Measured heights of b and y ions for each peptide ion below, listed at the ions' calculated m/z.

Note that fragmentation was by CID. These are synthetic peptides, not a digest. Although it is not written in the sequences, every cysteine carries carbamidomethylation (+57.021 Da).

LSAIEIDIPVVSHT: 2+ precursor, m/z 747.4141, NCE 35
257.124	20 [y2],
272.160	50 [b3],
344.156	80 [y3],
385.245	120 [b4],
443.225	80 [y4],
514.287	270 [b5],
542.293	50 [y5],
555.295	30 [y10^2],
611.838	130 [y11^2],
627.371	260 [b6],
639.346	1000 [y6],
647.356	50 [y12^2],
687.885	30 [b13^2],
690.872	70 [y13^2],
752.430	30 [y7],
855.482	350 [b8],
867.457	740 [y8],
952.535	10 [b9],
980.541	460 [y9],
1051.603	40 [b10],
1109.584	530 [y10],
1150.672	40 [b11],
1222.668	70 [y11],
1293.705	20 [y12]

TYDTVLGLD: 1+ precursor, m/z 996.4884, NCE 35
380.145	20 [b3],
481.193	20 [b4],
580.261	100 [b5],
617.350	20 [y6],
693.345	210 [b6],
732.377	330 [y7],
750.367	180 [b7],
863.451	1000 [b8],
895.441	20 [y8]

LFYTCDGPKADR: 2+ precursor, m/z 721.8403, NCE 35
261.160	179 [b2],
290.146	126 [y2],
322.180	42 [y6^2],
361.183	147 [y3],
379.693	53 [y7^2],
424.223	137 [b3],
459.709	126 [y8^2],
489.278	95 [y4],
510.232	274 [y9^2],
525.271	74 [b4],
577.271	189 [b10^2],
586.331	147 [y5],
591.764	631 [y10^2],
634.784	95 [b11^2],
643.352	1000 [y6],
665.298	631 [y11^2],
685.301	84 [b5],
758.379	179 [y7],
800.328	179 [b6],
857.350	11 [b7],
918.410	221 [y8],
954.403	32 [b8],
1019.457	116 [y9],
1082.498	74 [b9],
1153.535	263 [b10],
1182.521	105 [y10],
1268.562	53 [b11]

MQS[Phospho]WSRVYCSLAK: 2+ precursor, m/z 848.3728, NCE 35
260.106	70 [b2],
331.234	80 [y3],
371.184	10 [y6^2],
418.266	150 [y4],
420.718	10 [y7^2],
427.105	80 [b3],
428.662	20 [b6^2],
478.196	30 [b7^2],
498.768	80 [y8^2],
542.284	30 [y9^2],
559.728	80 [b8^2],
578.297	440 [y5],
635.324	1000 [y10^2],
639.743	60 [b9^2],
683.259	150 [b10^2],
700.216	60 [b5],
718.823	690 [y11^2],
739.801	60 [b11^2],
741.360	420 [y6],
775.320	230 [b12^2],
782.853	110 [y12^2],
840.428	220 [y7],
856.317	90 [b6],
955.386	200 [b7],
996.530	140 [y8],
1083.562	350 [y9],
1118.449	270 [b8],
1269.641	550 [y10],
1278.479	70 [b9],
1436.639	40 [y11],
1478.596	110 [b11],
1549.633	240 [b12]

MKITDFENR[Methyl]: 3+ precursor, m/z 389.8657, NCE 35
130.575	10 [b2^2],
152.092	20 [y2^2],
187.117	10 [b3^2],
189.135	110 [y1],
216.614	70 [y3^2],
237.641	20 [b4^2],
260.143	120 [b2],
290.148	600 [y4^2],
295.154	340 [b5^2],
303.178	830 [y2],
347.661	150 [y5^2],
368.689	690 [b6^2],
373.227	70 [b3],
398.185	20 [y6^2],
432.220	1000 [y3],
433.210	650 [b7^2],
454.727	220 [y7^2],
474.274	100 [b4],
490.231	20 [b8^2],
518.775	990 [y8^2],
579.289	250 [y4],
589.301	340 [b5],
694.315	40 [y5],
736.370	90 [b6]

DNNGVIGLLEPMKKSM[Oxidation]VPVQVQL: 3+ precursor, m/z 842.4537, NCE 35
260.160	40 [y2],
344.120	20 [b3],
359.229	30 [y3],
401.142	60 [b4],
487.287	20 [y4],
500.210	110 [b5],
586.356	30 [y5],
613.294	60 [b6],
636.871	20 [y11^2],
670.315	20 [b7],
683.409	140 [y6],
691.361	20 [b13^2],
702.391	30 [y12^2],
750.917	220 [y13^2],
755.408	20 [b14^2],
782.477	30 [y7],
783.400	60 [b8],
798.924	430 [b15^2],
815.439	160 [y14^2],
871.981	140 [y15^2],
896.484	50 [b9],
921.976	310 [b17^2],
928.523	60 [y16^2],
929.512	40 [y8],
957.034	620 [y17^2],
970.503	50 [b18^2],
1013.576	1000 [y18^2],
1016.544	30 [y9],
1020.037	60 [b19^2],
1025.526	110 [b10],
1063.110	130 [y19^2],
1084.066	200 [b20^2],
1091.620	200 [y20^2],
1133.600	600 [b21^2],
1144.639	20 [y10],
1148.642	150 [y21^2],
1197.630	130 [b22^2]

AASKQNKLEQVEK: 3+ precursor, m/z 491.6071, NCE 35
143.081	10 [b2],
147.113	40 [y1],
230.114	10 [b3],
276.155	70 [y2],
358.208	20 [b4],
364.706	20 [b7^2],
373.208	50 [y6^2],
375.224	30 [y3],
421.248	120 [b8^2],
437.256	60 [y7^2],
486.267	240 [b5],
503.282	90 [y4],
549.799	210 [b10^2],
558.306	70 [y9^2],
599.333	100 [b11^2],
600.310	100 [b6],
622.354	190 [y10^2],
632.325	300 [y5],
663.854	230 [b12^2],
665.870	1000 [y11^2],
701.388	170 [y12^2],
728.405	70 [b7],
745.409	250 [y6],
841.489	20 [b8],
970.532	10 [b9],
987.547	10 [y8]